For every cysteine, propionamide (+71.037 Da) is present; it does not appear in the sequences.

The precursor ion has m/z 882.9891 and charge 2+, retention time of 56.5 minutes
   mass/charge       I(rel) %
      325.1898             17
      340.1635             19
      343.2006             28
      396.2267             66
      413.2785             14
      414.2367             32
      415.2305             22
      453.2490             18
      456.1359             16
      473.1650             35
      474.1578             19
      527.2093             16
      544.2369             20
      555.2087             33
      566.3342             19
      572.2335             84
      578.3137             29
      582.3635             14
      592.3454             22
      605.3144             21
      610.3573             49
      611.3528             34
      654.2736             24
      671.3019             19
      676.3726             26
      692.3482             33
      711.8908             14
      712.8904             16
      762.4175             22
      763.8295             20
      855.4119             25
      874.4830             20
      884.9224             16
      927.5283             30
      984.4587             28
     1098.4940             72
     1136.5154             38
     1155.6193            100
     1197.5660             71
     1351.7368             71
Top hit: LQTAPVPMPDLK(+114.04)NVK
Reliability: outside chance, 25%
Precursor neutral mass: 1763.964 Da
Fragment annotation: 927.5283 is y7, 1155.6193 is y9, 578.3137 is y9^2, 1351.7368 is y11, 676.3726 is y11^2, 711.8908 is y12^2, 762.4175 is y13^2, 343.2006 is b3, 414.2367 is b4, 610.3573 is b6, 325.1898 is b3-H2O, 396.2267 is b4-H2O, 592.3454 is b6-H2O, 582.3635 is a6, 874.4830 is precursor-NH3^2

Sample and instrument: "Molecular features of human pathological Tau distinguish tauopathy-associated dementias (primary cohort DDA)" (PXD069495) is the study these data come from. The biological material was derived from Homo sapiens. Conditions of this sample: material: cerebral cortex; clinical group: Alzheimer disease; extract: sarkosyl-insoluble fraction. Enzymatic digestion was performed using trypsin. Acquisition instrument: timsTOF Pro.